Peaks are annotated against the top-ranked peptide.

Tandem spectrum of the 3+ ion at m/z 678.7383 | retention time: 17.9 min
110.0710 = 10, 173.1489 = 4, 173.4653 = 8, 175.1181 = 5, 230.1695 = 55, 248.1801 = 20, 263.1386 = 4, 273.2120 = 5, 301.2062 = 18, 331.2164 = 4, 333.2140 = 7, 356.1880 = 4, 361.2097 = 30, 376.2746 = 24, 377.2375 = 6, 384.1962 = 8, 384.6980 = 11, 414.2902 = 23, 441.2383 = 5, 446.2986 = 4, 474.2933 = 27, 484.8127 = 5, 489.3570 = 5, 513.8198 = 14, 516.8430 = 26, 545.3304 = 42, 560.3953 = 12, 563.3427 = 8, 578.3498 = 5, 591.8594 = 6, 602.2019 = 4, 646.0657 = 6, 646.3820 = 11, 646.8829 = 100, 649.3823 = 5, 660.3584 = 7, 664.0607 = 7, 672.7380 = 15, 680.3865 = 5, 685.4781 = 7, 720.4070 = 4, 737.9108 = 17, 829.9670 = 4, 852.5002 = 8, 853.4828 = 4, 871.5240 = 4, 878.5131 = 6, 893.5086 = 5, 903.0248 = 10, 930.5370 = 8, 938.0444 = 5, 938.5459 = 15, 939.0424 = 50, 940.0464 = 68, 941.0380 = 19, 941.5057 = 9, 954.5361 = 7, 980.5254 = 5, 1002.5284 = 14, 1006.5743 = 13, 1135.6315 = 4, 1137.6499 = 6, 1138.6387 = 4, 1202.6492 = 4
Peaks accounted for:
  230.1695 tag ion
  516.8430 y5++
  376.2746 y1
  737.9108 b10++
  672.7380 precursor-H2O+++
  1002.5284 b8
  560.3953 y3
  852.5002 y12++
  489.3570 y2
  680.3865 b9++
  829.9670 b12++
  331.2164 b1
Top candidate: (tmt)-TGTTSPLDK(tmt)DALK(tmt)
Probability: 0.99
Calculated monoisotopic mass: 2033.1977 Da | Precursor error: -2.3 ppm | Bonds covered: 6 of 12 | Source protein: U3 small nucleolar RNA-associated protein 10 (CTHT_0024640, G0S5L1) | Protein positions: 641-653 | Species: Chaetomium thermophilum | Observed mass: 2033.193 Da | Order not fixed by the main ion series: G2-D8

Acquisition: Sample species: Thermochaetoides thermophila. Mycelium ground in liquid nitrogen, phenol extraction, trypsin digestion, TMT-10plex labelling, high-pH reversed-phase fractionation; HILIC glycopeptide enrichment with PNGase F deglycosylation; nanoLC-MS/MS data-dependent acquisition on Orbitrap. Sample details: strain: CGMCC 3.17990; material: mycelium; medium: CCM medium; time: 3 days growth; temperature: 30, 50 and 55 °C mixed in one TMT set; fraction: 7. The digest was prepared with trypsin. The fragmentation method was HCD, and the measurements were made on Q Exactive Plus.